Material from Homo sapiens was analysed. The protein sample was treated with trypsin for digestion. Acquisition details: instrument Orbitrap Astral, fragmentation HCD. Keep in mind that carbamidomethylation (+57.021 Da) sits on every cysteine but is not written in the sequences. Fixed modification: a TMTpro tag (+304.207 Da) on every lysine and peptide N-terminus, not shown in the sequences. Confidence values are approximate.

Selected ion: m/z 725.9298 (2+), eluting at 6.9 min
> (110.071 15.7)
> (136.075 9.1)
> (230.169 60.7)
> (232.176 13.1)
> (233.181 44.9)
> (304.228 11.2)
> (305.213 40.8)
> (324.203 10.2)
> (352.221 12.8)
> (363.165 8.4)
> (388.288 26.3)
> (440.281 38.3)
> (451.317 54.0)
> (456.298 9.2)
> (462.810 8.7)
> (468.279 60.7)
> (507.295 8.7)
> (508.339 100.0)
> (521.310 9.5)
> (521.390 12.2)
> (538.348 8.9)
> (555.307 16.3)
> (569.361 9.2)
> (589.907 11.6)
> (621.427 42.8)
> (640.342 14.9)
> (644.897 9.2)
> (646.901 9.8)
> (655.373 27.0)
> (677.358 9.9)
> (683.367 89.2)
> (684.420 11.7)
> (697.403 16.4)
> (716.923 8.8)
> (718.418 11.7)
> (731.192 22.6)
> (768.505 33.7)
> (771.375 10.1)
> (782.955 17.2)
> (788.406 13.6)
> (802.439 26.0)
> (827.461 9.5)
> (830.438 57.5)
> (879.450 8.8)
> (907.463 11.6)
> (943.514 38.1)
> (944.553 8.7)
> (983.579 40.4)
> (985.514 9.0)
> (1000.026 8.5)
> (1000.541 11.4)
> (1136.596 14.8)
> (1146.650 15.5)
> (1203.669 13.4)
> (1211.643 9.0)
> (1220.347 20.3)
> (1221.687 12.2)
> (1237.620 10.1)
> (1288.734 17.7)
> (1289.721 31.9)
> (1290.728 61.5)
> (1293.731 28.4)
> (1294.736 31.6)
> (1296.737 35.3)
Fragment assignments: 451.317: y1 | 508.339: y2 | 621.427: y3 | 768.505: y4 | 983.579: y6 | 468.279: b1 | 555.307: b2 | 683.367: b3 | 830.438: b4 | 943.514: b5 | 1000.541: b6 | 440.281: a1 | 655.373: a3 | 802.439: a4 | 716.923: precursor-H2O++ | 363.165: int. SQF | 136.075: Imm-Y | 305.213: whole tag
Proposed peptides:
* YSQFLGK - 99%
Modified residues: only the fixed ones
Monoisotopic mass: 1449.8477 Da
Precursor error: -1.8 ppm
Explained intensity: 47%
Source protein: Glutathione S-transferase Mu 2 (GSTM2, P28161)
Protein's organism: Homo sapiens
Observed mass: 1449.845 Da
Order taken from the database: none